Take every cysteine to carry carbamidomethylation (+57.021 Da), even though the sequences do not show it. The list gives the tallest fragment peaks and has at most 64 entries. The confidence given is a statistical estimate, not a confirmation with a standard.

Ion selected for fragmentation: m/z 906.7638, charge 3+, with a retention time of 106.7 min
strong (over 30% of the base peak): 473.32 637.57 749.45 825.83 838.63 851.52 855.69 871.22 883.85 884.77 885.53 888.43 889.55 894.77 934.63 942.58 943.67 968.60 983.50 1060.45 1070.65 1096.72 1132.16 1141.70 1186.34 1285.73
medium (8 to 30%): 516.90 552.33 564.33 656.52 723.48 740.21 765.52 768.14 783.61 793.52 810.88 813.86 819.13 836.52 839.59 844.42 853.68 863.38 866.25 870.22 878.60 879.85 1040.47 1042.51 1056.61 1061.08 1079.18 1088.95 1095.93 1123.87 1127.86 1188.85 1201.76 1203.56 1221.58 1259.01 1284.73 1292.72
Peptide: TIDELK[Label:13C(6)15N(2)]DNGFWVAGTEANNATDYR[Label:13C(6)15N(4)] 0.90
Elemental formula: C105[13C]12H174N26[15N]6O42; Theoretical neutral mass: 2717.2688 Da; Precursor mass error: +0.3 ppm; Bonds covered: 8 of 23; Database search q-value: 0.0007; Order not shown by the fragments: T1-F10, W11-V12, G14-E16, A17-N18, T21-D22, Y23-R24
Explained peaks: y4 (564.33), y6 (749.45), y8 (934.63), y11 (1221.58), y12 (1292.72), b10 (1141.70), b19(2+) (1042.51), b22(2+) (1186.34), y11-H2O (1203.56), y7 or y15(2+) (863.38)

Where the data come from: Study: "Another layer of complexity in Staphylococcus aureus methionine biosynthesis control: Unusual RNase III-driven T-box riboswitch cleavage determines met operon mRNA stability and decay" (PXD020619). Derived from Staphylococcus aureus subsp. aureus str. Newman. Proteins were subjected to digestion with trypsin. MS2 fragmentation method: CID. Low-resolution MS/MS; allow 0.5 m/z on fragment masses.